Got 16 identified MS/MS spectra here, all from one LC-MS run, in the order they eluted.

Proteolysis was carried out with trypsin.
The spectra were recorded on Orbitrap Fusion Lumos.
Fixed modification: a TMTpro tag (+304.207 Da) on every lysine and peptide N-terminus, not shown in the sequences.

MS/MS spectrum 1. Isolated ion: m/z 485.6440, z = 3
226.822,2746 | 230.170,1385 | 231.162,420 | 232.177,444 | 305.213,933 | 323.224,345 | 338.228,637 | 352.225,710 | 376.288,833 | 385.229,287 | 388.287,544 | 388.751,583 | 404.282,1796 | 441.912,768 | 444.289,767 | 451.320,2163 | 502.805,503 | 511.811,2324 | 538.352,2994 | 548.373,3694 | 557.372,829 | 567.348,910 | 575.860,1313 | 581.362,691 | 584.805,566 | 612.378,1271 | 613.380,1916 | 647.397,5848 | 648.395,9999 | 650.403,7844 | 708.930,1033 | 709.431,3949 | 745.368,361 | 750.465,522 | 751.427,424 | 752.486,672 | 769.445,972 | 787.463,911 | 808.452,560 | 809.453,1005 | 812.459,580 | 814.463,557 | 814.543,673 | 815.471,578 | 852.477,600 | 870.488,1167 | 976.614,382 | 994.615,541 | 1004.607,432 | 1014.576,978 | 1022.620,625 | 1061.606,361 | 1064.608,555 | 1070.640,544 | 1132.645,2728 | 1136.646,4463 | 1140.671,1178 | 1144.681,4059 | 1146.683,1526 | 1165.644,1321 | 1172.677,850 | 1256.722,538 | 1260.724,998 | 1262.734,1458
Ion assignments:
ion	m/z
y1	451.320
y2	538.352
y4	752.486
y6	994.615
b1(2+)	231.162
b3(2+)	352.225
b6	1004.607
b6(2+)	502.805
b2-NH3	557.372
b4-NH3	787.463
a6	976.614
intact tag	305.213
Peptide: RLETLSK 0.85
PTMs: only the fixed ones
Molecular formula: C52[13C]14H117N13[15N]4O18
Error: -0.8 ppm
Bonds covered: 4 of 6
Residues whose order the peaks leave open: L2-E3, T4-L5

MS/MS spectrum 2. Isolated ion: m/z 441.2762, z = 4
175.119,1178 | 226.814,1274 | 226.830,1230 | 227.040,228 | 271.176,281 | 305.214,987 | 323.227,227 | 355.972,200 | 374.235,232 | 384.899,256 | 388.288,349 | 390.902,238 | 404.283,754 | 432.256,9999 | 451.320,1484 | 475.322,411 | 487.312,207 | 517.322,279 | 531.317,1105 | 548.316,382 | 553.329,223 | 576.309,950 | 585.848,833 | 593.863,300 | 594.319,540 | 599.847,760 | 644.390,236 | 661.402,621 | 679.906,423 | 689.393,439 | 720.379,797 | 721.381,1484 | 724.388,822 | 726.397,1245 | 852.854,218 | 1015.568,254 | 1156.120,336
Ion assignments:
ion	m/z
y1	451.320
y7(2+)	593.863
y8(2+)	644.390
y9(2+)	679.906
b1	404.283
b2	475.322
b7(2+)	531.317
b8(2+)	599.847
intact tag	305.214
Peptide: VATSLREHIK 0.99
PTMs: only the fixed ones
Molecular formula: C66[13C]14H138N18[15N]4O21
Error: -0.1 ppm
Bonds covered: 6 of 9
Residues whose order the peaks leave open: S4-E7

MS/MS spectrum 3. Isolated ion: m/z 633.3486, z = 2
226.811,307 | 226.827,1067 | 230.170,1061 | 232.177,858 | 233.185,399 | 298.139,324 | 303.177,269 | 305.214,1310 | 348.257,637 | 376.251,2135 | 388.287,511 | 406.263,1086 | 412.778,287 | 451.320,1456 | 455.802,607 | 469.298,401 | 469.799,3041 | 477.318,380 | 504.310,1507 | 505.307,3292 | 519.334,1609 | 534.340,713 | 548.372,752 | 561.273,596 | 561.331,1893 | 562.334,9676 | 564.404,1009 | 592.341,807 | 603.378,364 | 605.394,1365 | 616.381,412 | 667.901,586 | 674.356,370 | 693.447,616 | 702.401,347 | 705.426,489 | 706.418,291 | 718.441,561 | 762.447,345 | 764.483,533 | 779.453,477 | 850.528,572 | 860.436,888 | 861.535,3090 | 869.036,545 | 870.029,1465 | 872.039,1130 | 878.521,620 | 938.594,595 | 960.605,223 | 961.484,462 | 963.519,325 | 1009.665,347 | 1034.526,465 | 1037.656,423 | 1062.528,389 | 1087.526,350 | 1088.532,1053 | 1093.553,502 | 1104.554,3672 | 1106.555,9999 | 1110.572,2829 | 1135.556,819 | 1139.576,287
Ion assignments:
ion	m/z
y3	303.177
y6	561.273
y7	674.356
y8	860.436
b1	406.263
b2	592.341
b3	705.426
b4	762.447
b6	963.519
intact tag	305.214
Peptide: TWLGNSAGR 0.90
PTMs: only the fixed ones
Molecular formula: C49[13C]7H89N15[15N]2O16
Error: -1.8 ppm
Bonds covered: 5 of 8
Residues whose order the peaks leave open: N5-S6, A7-R9

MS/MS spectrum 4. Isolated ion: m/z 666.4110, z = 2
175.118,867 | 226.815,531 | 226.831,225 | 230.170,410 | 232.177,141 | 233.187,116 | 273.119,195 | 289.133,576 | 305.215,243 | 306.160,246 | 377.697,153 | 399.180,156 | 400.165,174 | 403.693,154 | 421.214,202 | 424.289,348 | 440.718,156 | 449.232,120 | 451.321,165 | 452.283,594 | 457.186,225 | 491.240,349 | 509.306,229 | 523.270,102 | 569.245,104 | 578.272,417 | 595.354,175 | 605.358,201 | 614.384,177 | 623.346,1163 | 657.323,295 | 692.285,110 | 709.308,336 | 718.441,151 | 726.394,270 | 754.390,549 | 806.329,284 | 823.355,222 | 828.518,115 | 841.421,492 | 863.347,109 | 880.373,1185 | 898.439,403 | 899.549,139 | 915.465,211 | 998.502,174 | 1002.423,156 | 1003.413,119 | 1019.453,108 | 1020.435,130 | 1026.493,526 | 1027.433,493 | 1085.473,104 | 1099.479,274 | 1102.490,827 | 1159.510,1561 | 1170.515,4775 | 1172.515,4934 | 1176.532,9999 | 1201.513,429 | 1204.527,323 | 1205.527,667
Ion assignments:
ion	m/z
y1	451.321
y2	614.384
y4	828.518
y5	899.549
b4	605.358
b5	718.441
intact tag	305.215
Peptide: GAATLYK 0.90
PTMs: only the fixed ones
Molecular formula: C49[13C]14H104N10[15N]4O16
Error: -2.4 ppm
Bonds covered: 5 of 6
Residues whose order the peaks leave open: G1-A2
Looks chimeric with: FGNMSGQMR (2+), giving y1 175.118, y2 306.160, y4 491.240, b2 509.306, y5 578.272, b3 623.346, y6 709.308, b4 754.390, y7 823.355, b5 841.421, y8 880.373, b6 898.439

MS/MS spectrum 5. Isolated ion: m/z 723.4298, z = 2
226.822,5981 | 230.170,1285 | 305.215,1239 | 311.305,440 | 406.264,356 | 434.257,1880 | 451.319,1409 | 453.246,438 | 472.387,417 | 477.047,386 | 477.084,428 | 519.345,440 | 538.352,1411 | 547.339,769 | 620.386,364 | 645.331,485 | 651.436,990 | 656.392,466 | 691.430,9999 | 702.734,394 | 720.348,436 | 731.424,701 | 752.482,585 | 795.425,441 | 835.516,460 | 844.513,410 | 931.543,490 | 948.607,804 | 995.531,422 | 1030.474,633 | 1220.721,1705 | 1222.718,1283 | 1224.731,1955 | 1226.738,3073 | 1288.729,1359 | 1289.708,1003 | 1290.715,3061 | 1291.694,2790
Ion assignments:
ion	m/z
y1	451.319
y2	538.352
y3	651.436
y4	752.482
b1	434.257
b2	547.339
b4	795.425
b6	995.531
y5-CH4SO	835.516
y6-CH4SO	948.607
b4-CH4SO	731.424
b5-CH4SO	844.513
b6-CH4SO	931.543
a1	406.264
a2	519.345
precursor-CH4SO(2+)	691.430
intact tag	305.215
Peptide: ELM(+15.99)TISK 0.99
PTMs: oxidation on M3
Molecular formula: C51[13C]14H114N10[15N]4O19S
Error: -0.4 ppm
Bonds covered: 6 of 6
Residues whose order the peaks leave open: none

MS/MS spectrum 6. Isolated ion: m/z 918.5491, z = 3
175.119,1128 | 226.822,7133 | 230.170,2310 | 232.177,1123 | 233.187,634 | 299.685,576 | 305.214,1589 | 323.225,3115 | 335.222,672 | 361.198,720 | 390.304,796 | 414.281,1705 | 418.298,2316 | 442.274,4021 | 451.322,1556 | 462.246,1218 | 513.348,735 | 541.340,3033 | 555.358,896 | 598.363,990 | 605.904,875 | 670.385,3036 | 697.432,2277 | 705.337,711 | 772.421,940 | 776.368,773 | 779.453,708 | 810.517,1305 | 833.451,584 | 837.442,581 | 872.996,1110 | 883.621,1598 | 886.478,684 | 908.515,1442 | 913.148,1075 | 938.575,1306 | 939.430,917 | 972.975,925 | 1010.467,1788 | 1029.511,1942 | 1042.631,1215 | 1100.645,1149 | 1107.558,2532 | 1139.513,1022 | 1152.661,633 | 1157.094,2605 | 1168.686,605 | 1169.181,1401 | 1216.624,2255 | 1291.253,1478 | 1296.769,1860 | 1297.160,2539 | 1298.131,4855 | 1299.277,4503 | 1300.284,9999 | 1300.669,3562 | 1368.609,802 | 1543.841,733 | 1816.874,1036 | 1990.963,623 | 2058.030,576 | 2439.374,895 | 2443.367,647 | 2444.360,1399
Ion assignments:
ion	m/z
y1	451.322
y2	883.621
y5(2+)	605.904
y9(2+)	1042.631
y11(3+)	779.453
b1	418.298
b2	555.358
b3	670.385
b4	833.451
b7	1543.841
b7(2+)	772.421
b9(2+)	886.478
a1	390.304
intact tag	305.214
Peptide: LHDYYKDEVVKK 0.90
PTMs: only the fixed ones
Molecular formula: C103[13C]28H209N21[15N]8O33
Error: -0.5 ppm
Bonds covered: 8 of 11
Residues whose order the peaks leave open: Y5-D7, E8-V9

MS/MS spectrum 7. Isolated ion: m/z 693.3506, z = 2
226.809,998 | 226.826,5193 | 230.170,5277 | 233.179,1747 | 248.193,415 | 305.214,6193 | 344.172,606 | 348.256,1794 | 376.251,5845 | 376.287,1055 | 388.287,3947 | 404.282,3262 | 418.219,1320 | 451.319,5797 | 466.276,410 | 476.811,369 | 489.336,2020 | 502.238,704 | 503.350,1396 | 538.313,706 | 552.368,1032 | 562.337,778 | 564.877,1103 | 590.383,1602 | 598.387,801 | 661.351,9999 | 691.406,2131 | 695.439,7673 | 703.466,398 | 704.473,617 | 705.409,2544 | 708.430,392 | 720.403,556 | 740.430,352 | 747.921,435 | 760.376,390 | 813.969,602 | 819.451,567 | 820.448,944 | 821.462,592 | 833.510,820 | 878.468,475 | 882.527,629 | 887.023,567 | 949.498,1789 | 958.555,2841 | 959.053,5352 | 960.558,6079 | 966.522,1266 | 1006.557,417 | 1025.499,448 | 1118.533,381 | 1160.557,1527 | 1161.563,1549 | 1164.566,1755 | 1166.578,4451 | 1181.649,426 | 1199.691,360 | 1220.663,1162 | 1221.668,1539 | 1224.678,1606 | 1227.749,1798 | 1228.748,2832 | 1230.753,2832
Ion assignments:
ion	m/z
b1	376.251
b2	562.337
b4	720.403
b6	878.468
b7	1025.499
y2-NH3	344.172
y7-CH4SO	760.376
a1	348.256
precursor-CH4SO(2+)	661.351
intact tag	305.214
Peptide: AWASGTM(+15.99)WR 0.90
PTMs: oxidation on M7
Molecular formula: C56[13C]7H93N15[15N]2O16S
Error: -1.2 ppm
Bonds covered: 5 of 8
Residues whose order the peaks leave open: A3-S4, G5-T6, W8-R9
Looks chimeric with: ALTDNEKPFK (3+), giving y1 451.319, b2 489.336, b3 590.383, y2 598.387, y3 695.439, b4 705.409, b5 819.451

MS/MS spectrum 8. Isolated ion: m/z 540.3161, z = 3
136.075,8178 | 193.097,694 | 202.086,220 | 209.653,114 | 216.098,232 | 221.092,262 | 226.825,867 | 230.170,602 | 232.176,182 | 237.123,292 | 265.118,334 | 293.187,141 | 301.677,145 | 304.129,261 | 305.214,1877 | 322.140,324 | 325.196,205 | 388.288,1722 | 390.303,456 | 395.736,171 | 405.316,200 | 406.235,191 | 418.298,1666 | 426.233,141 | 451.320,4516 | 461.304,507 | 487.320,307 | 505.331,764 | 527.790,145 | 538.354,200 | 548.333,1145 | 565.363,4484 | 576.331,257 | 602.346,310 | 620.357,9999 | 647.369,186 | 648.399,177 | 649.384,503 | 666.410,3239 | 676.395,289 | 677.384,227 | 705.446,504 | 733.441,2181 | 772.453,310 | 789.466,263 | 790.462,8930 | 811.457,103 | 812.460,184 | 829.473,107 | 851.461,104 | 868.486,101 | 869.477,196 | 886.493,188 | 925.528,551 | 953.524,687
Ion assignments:
ion	m/z
y1	451.320
y2	565.363
y3	666.410
y4	829.473
y5	886.493
b1	418.298
b2	505.331
b3	620.357
b4	733.441
b5	790.462
b6	953.524
y2-NH3	548.333
y3-H2O	648.399
y3-NH3	649.384
y3-NH3(2+)	325.196
y4-H2O	811.457
y4-H2O(2+)	406.235
y5-H2O	868.486
b2-H2O	487.320
b3-H2O	602.346
b5-H2O	772.453
a1	390.303
a4	705.446
a6	925.528
int GY-CO	193.097
int TN	216.098
int GY	221.092
int YT-CO	237.123
int YT	265.118
int GYT-H2O	304.129
int GYT	322.140
imm(Y)	136.075
intact tag	305.214
Peptide: LSDLGYTNK 0.99
PTMs: only the fixed ones
Molecular formula: C60[13C]14H121N13[15N]4O22
Error: +2.6 ppm
Bonds covered: 8 of 8
Residues whose order the peaks leave open: none

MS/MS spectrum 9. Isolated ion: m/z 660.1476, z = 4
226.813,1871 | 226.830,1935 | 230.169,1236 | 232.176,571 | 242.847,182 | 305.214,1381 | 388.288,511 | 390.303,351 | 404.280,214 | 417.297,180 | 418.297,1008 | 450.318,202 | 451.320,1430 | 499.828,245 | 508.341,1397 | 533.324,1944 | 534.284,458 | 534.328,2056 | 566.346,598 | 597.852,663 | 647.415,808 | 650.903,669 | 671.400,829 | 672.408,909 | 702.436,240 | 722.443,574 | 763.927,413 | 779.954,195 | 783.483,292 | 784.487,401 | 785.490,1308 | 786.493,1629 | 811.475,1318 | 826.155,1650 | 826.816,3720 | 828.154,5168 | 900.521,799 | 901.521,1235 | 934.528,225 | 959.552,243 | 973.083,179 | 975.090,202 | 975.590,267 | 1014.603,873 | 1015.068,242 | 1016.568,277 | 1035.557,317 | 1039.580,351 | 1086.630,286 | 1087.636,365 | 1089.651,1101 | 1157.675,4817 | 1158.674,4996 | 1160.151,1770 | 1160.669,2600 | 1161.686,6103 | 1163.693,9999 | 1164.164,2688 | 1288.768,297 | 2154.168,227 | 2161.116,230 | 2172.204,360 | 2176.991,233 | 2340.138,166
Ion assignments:
ion	m/z
y1	451.320
y2	566.346
y3(2+)	499.828
y7(2+)	722.443
y8(2+)	779.954
b3	534.284
b6(2+)	597.852
b9(2+)	763.927
intact tag	305.214
Peptide: GGDIKDFANLKDK 0.90
PTMs: only the fixed ones
Molecular formula: C94[13C]28H201N21[15N]8O33
Error: -1.2 ppm
Bonds covered: 7 of 12
Residues whose order the peaks leave open: G1-D3, I4-K5, F7-N9

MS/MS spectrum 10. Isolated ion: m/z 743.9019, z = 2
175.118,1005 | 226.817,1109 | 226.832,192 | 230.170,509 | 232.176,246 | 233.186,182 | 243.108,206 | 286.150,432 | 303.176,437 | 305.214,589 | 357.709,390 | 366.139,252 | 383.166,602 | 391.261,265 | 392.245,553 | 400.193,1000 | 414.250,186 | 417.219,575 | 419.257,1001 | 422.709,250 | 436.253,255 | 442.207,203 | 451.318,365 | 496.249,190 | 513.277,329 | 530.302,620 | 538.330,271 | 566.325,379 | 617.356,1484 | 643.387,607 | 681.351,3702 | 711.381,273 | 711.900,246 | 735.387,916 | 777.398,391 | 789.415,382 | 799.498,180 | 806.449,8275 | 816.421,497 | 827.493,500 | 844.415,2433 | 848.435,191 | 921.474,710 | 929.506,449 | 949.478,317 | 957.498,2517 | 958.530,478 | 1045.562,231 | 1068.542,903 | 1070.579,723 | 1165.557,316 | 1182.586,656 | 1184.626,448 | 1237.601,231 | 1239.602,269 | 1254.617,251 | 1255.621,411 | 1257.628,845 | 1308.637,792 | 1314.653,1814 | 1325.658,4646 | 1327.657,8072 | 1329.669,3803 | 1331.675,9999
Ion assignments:
ion	m/z
y1	175.118
y2	303.176
y3	417.219
y4	530.302
y5	643.387
y6	806.449
y7	921.474
y8	1068.542
b1	419.257
b2	566.325
b3	681.351
b4	844.415
b5	957.498
b6	1070.579
b7	1184.626
y2-NH3	286.150
y3-NH3	400.193
y4-NH3	513.277
a1	391.261
a2	538.330
a4	816.421
a5	929.506
precursor-NH3(2+)	735.387
intact tag	305.214
Peptide: NFDYLLNQR 0.99
PTMs: only the fixed ones
Molecular formula: C61[13C]7H104N16[15N]2O19
Error: -0.6 ppm
Bonds covered: 8 of 8
Residues whose order the peaks leave open: none

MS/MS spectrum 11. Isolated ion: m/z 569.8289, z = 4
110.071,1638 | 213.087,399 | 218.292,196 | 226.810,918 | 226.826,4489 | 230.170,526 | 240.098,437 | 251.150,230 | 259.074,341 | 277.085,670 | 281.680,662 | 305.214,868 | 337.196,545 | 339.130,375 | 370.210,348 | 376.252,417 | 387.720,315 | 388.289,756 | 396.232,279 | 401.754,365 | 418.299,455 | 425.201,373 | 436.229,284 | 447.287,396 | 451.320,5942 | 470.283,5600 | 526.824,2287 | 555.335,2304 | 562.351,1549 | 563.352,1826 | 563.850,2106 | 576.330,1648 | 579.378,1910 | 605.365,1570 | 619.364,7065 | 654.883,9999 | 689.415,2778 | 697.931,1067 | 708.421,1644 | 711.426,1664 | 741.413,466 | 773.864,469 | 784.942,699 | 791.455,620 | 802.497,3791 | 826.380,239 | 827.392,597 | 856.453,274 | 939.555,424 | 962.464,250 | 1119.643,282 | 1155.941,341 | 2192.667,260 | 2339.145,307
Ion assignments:
ion	m/z
y1	451.320
y2	579.378
y3	708.421
b1	376.252
b2	447.287
b3	576.330
b4	689.415
b5	802.497
b6	939.555
b6(2+)	470.283
b7(2+)	526.824
b8(2+)	555.335
b9(2+)	619.364
b10(2+)	654.883
b11(2+)	711.426
b12(2+)	784.942
y2-NH3	562.351
y2-NH3(2+)	281.680
y4-CH4SO	791.455
int IH	251.150
int M(+15.99)E-H2O	259.074
int M(+15.99)E	277.085
int IGQA	370.210
int HIGQ	436.229
imm(H)	110.071
intact tag	305.214
Peptide: AAEIIHIGQAIM(+15.99)EQK 0.99
PTMs: oxidation on M12
Molecular formula: C88[13C]14H172N22[15N]4O29S
Error: +0.4 ppm
Bonds covered: 14 of 14
Residues whose order the peaks leave open: none

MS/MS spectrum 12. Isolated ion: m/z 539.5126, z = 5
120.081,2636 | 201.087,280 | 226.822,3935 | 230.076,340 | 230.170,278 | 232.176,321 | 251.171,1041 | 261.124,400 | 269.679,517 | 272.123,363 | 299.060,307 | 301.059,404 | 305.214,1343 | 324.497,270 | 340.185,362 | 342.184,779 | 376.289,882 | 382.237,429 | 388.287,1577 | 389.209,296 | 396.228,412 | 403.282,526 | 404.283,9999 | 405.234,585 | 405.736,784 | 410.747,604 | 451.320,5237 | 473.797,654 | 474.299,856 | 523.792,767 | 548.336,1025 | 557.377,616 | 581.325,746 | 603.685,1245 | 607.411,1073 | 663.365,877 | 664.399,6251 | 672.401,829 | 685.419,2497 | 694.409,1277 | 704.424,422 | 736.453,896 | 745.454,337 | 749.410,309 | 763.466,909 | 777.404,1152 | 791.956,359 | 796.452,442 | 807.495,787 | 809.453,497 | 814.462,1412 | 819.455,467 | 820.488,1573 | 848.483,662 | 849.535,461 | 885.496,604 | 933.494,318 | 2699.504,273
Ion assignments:
ion	m/z
y1	451.320
y2(2+)	269.679
y3	685.419
y4	814.462
y5	885.496
b1	404.283
b3	664.399
b4	763.466
b5	820.488
b10(2+)	848.483
y4-H2O	796.452
b4-H2O	745.454
a1	376.289
int AE	201.087
int DN	230.076
int PY	261.124
int GVD	272.123
int DK	548.336
int DKD	663.365
int GVDK	704.424
int DKDN	777.404
imm(F)	120.081
intact tag	305.214
Peptide: VPYVGVDKDNLAEFSK 0.99
PTMs: only the fixed ones
Molecular formula: C105[13C]21H200N22[15N]6O35
Error: +0.3 ppm
Bonds covered: 10 of 15
Residues whose order the peaks leave open: P2-Y3, V6-N10

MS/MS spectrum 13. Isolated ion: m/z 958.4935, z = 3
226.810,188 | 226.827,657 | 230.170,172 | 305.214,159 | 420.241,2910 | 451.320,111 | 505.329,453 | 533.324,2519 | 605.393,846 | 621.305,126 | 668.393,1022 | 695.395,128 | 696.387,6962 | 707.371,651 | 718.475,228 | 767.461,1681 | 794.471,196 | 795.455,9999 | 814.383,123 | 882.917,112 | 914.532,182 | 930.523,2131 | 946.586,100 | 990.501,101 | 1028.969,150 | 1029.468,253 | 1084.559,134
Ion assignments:
ion	m/z
y1	451.320
y3	605.393
y4	718.475
y6	946.586
b4	707.371
b6	990.501
b8(2+)	621.305
b11(2+)	814.383
b12(2+)	882.917
b14(2+)	1028.969
intact tag	305.214
b14(2+) isotope	1029.468
Peptide: MGVDPWHNWEAHYEVLPGK 0.90
PTMs: only the fixed ones
Molecular formula: C121[13C]14H195N29[15N]4O34S
Error: -1.0 ppm
Bonds covered: 10 of 18
Residues whose order the peaks leave open: M1-D4, P5-W6, H7-N8, W9-A11, P17-G18

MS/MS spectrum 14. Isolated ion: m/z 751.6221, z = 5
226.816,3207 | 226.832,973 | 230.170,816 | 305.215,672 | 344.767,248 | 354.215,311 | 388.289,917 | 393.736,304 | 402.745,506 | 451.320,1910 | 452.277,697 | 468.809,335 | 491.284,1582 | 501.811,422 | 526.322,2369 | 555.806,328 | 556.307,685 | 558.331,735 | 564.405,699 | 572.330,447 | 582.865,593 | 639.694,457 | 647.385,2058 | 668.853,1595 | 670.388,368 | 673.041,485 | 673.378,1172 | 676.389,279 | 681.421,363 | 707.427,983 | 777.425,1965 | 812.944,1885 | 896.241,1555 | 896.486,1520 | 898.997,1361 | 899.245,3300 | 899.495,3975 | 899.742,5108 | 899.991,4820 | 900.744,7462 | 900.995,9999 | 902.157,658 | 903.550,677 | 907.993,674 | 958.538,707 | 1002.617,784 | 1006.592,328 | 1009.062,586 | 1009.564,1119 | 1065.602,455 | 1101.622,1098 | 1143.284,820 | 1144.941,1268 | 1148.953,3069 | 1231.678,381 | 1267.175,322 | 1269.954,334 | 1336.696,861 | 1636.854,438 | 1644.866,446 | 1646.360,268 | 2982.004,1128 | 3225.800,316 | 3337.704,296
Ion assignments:
ion	m/z
y5(2+)	491.284
y6(2+)	555.806
y8	1336.696
y8(2+)	668.853
y10(2+)	958.538
y11(2+)	1009.062
y11(3+)	673.041
y12(2+)	1065.602
b3(2+)	468.809
b4(2+)	526.322
b5(2+)	582.865
b6(2+)	647.385
b8(2+)	777.425
b9(2+)	812.944
intact tag	305.215
y11(2+) isotope	1009.564
Peptide: AKQDLEMEALTFKPEEWGMKR 0.99
PTMs: only the fixed ones
Molecular formula: C144[13C]28H277N33[15N]8O46S2
Error: +0.0 ppm
Bonds covered: 11 of 20
Residues whose order the peaks leave open: A1-Q3, M7-E8, F12-K13, P14-E15, W17-R21

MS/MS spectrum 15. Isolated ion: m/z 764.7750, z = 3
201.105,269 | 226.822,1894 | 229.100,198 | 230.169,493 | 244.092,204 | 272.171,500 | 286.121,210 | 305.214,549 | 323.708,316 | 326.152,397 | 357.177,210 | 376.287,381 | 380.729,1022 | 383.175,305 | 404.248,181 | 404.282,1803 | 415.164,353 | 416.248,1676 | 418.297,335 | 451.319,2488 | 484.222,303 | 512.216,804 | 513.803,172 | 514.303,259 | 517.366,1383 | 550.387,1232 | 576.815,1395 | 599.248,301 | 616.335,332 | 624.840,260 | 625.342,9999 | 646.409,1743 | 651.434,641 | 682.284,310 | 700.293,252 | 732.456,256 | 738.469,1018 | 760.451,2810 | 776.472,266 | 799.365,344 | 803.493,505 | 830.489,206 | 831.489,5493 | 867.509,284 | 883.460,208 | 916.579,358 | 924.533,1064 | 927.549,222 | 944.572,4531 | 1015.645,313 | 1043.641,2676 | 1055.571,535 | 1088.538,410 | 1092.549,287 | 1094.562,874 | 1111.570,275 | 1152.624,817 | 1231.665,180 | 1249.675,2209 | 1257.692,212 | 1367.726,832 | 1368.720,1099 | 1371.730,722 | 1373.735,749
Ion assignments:
ion	m/z
y1	451.319
y2	550.387
y3	651.434
y4	738.469
y5	867.509
y6	924.533
y7	1055.571
y8	1152.624
y8(2+)	576.815
y9	1249.675
y9(2+)	625.342
b1	404.282
b2	517.366
b3	646.409
b4	760.451
b5	831.489
b6	944.572
b7	1043.641
y9-H2O	1231.665
y9-H2O(2+)	616.335
b6-NH3	927.549
a1	376.287
a4	732.456
a5	803.493
a6	916.579
a7	1015.645
int PM-CO	201.105
int PM	229.100
int EN	244.092
int PMG	286.121
int PPM	326.152
int LEN	357.177
int PPMG	383.175
int PMGE	415.164
int PPMGE	512.216
int PPMGES	599.248
intact tag	305.214
Peptide: VLENALVPPMGESTVK 0.99
PTMs: only the fixed ones
Molecular formula: C90[13C]14H176N20[15N]4O30S
Error: -1.1 ppm
Bonds covered: 15 of 15
Residues whose order the peaks leave open: none

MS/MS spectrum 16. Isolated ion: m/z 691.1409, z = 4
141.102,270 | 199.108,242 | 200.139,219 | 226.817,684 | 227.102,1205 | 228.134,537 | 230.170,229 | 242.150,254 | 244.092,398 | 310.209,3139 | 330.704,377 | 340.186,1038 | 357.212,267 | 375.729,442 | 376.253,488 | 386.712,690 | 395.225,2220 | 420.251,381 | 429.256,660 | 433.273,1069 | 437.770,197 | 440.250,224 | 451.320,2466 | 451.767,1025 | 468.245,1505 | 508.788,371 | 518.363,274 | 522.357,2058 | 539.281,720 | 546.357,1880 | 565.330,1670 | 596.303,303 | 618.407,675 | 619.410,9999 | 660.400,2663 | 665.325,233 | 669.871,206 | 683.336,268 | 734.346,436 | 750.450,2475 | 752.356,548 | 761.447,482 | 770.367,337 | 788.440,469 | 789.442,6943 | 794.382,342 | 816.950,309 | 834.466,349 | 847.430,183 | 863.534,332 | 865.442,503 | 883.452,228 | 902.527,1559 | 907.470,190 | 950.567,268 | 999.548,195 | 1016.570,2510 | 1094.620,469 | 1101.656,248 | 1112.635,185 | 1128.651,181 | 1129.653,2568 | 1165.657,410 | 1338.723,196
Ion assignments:
ion	m/z
y1	451.320
y2	522.357
y3	619.410
y3(2+)	310.209
y4	750.450
y4(2+)	375.729
y5	863.534
y6	950.567
y8	1094.620
y9	1165.657
y13(2+)	816.950
b1	376.253
b2	433.273
b3	546.357
b4	660.400
b5	789.442
b6	902.527
b7	1016.570
b8	1129.653
b7-NH3	999.548
b8-NH3	1112.635
b10-NH3	1338.723
a3	518.363
a5	761.447
a8	1101.656
int PE-CO	199.108
int LN-CO	200.139
int PE	227.102
int LN	228.134
int LQ	242.150
int NE	244.092
int LPE	340.186
int PELQ	468.245
int PELQA	539.281
int PELQAG	596.303
Peptide: AGLNEINLPELQAGSSIMPAK 0.99
PTMs: only the fixed ones
Molecular formula: C109[13C]14H207N27[15N]4O37S
Error: +0.1 ppm
Bonds covered: 16 of 20
Residues whose order the peaks leave open: P9-Q12, G14-S15